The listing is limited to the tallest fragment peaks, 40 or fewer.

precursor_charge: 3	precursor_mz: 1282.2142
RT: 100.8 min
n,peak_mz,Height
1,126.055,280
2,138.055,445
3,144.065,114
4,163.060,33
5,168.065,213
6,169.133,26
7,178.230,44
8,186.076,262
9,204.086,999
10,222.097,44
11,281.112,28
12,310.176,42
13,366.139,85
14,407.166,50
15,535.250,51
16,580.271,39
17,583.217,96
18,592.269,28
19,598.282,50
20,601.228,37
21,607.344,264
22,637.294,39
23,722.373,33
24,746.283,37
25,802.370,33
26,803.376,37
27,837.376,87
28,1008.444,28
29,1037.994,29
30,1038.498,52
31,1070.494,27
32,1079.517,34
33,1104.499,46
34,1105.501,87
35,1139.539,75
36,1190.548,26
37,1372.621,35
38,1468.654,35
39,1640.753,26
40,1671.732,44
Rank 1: YFWYHNDTLLDPSLYK, glycosylated (about 1769 Da of glycan, composition uncertain), taking the precursor as the M+1 isotope peak
Certainty: strong
Neutral mass: 3843.621 Da
Peak assignments:
138.055,HexNAc fragment
144.065,HexNAc fragment
168.065,HexNAc-2H2O
186.076,HexNAc-H2O
204.086,HexNAc
310.176,y2+
366.139,HexHexNAc
607.344,y5+
722.373,y6+
1037.994,Y0++
1038.498,Y0++ 13C
1139.539,Y1++
1468.654,b11+

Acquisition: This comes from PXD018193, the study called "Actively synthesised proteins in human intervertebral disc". This sample is of Homo sapiens origin. The sample: material: annulus fibrosus; treatment: ex vivo explant culture with heavy arginine and lysine in hypoxia (1% oxygen); time: 7 days; medium: arginine- and lysine-free alpha-MEM with 10% dialysed FBS, Arg6 and Lys4. Proteins were proteolysed with trypsin. Precursors were fragmented using HCD; instrument: Orbitrap Fusion Lumos.